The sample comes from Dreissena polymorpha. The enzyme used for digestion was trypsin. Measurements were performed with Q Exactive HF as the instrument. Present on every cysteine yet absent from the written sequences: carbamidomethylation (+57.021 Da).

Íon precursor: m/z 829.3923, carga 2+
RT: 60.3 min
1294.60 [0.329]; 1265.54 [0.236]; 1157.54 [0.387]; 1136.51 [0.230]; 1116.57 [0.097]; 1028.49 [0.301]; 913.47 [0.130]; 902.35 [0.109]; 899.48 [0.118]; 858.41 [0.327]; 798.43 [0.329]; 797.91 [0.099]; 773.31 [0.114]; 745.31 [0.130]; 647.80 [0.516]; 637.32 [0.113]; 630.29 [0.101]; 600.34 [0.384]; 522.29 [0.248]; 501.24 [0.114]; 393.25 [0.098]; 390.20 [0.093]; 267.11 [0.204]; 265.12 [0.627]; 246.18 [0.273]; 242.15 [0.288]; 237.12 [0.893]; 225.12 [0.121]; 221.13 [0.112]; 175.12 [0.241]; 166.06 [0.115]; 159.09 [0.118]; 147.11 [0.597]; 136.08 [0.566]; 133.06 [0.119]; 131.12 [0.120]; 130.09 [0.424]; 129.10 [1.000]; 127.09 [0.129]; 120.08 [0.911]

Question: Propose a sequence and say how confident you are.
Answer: TYVHEDIYDEFVK 99%

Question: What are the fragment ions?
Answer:
* 120.08 = immonium F
* 129.10 = y1-H2O
* 130.09 = y1-NH3
* 136.08 = immonium Y
* 147.11 = y1
* 237.12 = a2
* 246.18 = y2
* 265.12 = b2
* 267.11 = HE internal
* 393.25 = y3
* 501.24 = b4
* 522.29 = y4
* 630.29 = b5
* 637.32 = y5
* 647.80 = y10 2+
* 745.31 = b6
* 858.41 = b7
* 913.47 = y7
* 1028.49 = y8
* 1136.51 = b9
* 1157.54 = y9
* 1265.54 = b10
* 1294.60 = y10

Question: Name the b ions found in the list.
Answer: b2, b4, b5, b6, b7, b9 and b10.

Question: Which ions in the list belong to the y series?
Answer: y1, y2, y3, y4, y5, y7, y8, y9 and y10.